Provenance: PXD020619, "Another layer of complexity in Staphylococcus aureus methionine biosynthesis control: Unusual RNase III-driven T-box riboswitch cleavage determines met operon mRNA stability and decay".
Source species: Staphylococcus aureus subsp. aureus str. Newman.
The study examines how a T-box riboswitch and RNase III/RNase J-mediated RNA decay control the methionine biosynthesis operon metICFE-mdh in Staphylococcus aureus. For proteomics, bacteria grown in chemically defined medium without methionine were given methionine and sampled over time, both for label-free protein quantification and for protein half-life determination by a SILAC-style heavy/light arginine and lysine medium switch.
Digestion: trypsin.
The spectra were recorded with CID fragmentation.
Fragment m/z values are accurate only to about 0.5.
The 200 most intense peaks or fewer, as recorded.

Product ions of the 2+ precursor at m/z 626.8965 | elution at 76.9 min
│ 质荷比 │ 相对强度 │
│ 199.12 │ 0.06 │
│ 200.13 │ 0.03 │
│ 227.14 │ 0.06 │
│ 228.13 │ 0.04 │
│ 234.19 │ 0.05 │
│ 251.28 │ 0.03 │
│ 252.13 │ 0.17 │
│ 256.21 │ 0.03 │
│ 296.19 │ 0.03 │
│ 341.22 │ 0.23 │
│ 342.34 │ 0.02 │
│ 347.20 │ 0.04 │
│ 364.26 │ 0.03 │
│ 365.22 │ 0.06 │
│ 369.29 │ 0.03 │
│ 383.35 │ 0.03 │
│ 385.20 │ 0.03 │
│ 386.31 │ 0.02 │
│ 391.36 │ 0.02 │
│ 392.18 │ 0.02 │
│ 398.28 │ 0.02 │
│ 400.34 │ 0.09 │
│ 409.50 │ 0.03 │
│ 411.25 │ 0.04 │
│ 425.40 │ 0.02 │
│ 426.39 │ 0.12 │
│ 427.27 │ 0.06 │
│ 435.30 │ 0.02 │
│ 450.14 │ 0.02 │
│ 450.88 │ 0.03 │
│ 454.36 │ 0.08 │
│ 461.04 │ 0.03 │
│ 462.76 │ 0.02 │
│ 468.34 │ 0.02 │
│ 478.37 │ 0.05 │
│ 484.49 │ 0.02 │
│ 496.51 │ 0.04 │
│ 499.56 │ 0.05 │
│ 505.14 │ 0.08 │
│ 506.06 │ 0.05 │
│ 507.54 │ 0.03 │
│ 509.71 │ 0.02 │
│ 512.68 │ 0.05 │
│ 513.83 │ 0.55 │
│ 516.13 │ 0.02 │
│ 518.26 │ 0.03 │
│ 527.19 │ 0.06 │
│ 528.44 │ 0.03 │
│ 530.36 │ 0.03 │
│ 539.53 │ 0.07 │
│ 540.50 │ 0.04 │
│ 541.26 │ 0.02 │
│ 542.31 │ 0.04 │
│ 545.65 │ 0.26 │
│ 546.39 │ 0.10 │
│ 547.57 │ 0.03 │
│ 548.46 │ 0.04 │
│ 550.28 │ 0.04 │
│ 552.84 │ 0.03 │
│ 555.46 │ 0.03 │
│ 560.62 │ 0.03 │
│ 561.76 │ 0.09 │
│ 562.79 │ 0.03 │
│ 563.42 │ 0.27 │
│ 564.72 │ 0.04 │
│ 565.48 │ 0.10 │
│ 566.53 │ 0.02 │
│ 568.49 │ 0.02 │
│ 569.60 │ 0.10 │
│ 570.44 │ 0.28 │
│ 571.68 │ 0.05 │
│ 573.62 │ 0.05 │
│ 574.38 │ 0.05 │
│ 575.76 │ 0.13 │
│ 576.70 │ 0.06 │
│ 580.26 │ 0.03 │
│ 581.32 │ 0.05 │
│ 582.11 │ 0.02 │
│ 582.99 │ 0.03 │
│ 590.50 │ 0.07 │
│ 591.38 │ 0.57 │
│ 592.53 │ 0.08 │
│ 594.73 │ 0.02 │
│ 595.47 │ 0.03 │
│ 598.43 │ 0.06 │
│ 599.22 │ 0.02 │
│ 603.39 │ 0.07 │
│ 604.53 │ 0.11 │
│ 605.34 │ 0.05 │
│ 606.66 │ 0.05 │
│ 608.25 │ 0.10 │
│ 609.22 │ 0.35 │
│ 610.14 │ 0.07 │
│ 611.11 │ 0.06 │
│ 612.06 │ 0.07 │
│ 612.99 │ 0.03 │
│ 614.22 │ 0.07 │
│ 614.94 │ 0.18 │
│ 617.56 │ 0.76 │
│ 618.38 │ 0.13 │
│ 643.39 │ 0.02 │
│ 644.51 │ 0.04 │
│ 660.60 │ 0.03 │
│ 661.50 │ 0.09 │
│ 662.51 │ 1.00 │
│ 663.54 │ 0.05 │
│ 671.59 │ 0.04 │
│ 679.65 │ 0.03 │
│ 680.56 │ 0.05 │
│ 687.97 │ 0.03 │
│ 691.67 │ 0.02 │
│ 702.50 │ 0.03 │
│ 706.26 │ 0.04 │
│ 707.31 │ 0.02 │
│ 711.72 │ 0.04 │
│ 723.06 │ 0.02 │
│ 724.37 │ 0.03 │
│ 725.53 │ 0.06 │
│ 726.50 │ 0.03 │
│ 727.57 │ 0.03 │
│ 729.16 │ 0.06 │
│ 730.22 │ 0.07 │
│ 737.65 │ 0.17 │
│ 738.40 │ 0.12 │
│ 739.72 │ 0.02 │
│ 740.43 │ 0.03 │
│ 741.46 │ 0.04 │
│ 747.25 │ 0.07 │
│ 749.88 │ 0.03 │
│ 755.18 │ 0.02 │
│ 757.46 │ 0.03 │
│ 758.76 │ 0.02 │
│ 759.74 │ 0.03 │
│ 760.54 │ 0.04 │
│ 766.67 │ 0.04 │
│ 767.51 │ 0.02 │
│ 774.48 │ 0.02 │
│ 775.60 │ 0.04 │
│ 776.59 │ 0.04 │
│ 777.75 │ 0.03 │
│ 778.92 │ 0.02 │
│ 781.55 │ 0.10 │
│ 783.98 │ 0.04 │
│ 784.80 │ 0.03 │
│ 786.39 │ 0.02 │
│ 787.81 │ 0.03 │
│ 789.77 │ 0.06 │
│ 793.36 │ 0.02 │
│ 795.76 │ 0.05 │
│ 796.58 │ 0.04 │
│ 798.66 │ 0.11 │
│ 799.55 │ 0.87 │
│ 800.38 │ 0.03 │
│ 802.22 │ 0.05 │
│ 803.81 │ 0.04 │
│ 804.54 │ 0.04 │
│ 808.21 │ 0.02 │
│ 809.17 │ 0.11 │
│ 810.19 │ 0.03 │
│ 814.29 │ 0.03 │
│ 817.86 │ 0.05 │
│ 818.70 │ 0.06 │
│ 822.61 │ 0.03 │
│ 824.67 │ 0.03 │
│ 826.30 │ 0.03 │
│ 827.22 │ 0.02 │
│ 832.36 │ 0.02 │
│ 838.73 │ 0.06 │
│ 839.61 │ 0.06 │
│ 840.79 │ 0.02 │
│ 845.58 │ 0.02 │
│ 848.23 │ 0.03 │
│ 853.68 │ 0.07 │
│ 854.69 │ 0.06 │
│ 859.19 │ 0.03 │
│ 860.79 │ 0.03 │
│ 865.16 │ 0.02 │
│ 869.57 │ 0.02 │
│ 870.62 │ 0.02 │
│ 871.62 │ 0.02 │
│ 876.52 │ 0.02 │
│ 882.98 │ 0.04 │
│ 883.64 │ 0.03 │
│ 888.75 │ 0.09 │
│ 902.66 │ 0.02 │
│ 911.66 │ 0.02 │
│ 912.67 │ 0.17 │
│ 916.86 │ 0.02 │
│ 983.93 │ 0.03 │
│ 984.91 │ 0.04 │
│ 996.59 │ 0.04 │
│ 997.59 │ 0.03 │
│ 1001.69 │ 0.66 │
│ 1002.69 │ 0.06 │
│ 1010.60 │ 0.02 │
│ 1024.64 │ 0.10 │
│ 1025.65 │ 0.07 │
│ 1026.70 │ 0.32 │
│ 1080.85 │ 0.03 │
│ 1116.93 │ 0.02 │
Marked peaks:
| m/z | ion |
|---|---|
| 252.13 | y_2 +PK[Label:13C(6)15N(2)] |
| 478.37 | y_4 +LL |
| 565.48 | y_5 +S |
| 662.51 | y_6 +P |
| 799.55 | y_7 +H |
| 400.34 | y_7 2+ |
| 912.67 | y_8 +I |
| 1026.70 | y_9 +N |
| 513.83 | y_9 2+ |
| 570.44 | y_10 2+ +L |
| 341.22 | b_3 +ILN |
| 454.36 | b_4 +I |
| 591.38 | b_5 +H |
| 775.60 | b_7 +PS |
| 1001.69 | b_9 +LL |
| 781.55 | y_7-H2O |
| 757.46 | b_7-H2O |
| 426.39 | a_4 |
| 563.42 | a_5 |
| 617.56 | parent-H2O 2+ |
| 566.53 | y_5 M+1 |
| 592.53 | b_5 M+1 |
| 663.54 | y_6 M+1 |
| 800.38 | y_7 M+1 |
| 1002.69 | b_9 M+1 |
Candidates, best first:
* ILNIHPSLLPK[Label:13C(6)15N(2)] [99%]
Modifications: a heavy SILAC label on K11
Theoretical neutral mass: 1251.7794 Da
Matched intensity: 45%
Protein: Phosphoribosylglycinamide formyltransferase (purN, P65897)
Position in protein: 106-116
Taxon: Staphylococcus aureus